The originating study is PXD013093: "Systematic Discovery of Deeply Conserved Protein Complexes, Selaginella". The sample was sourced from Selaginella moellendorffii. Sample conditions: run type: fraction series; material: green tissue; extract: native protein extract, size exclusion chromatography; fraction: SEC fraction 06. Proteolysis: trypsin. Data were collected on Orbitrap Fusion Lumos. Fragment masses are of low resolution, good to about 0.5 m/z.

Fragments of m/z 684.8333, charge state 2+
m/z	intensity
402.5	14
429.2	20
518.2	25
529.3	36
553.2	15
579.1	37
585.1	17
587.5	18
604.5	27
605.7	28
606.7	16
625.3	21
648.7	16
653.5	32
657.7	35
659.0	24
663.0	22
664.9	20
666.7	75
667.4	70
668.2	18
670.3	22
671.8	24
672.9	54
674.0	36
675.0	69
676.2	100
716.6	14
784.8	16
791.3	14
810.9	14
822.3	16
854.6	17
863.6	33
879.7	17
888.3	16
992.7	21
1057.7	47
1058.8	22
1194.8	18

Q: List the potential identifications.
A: GTFAEFENAVQR - 0.98

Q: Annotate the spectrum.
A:
y3+ 402.5
y5+ 587.5
b6+ 653.5
prec-H2O++ 676.2
y6+ 716.6
y7+ 863.6
y8+ 992.7
b11+ 1194.8

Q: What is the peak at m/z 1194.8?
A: It is b11+ at m/z 1194.8: the first 11 residues (GTFAEFENAVQ), charge 1+.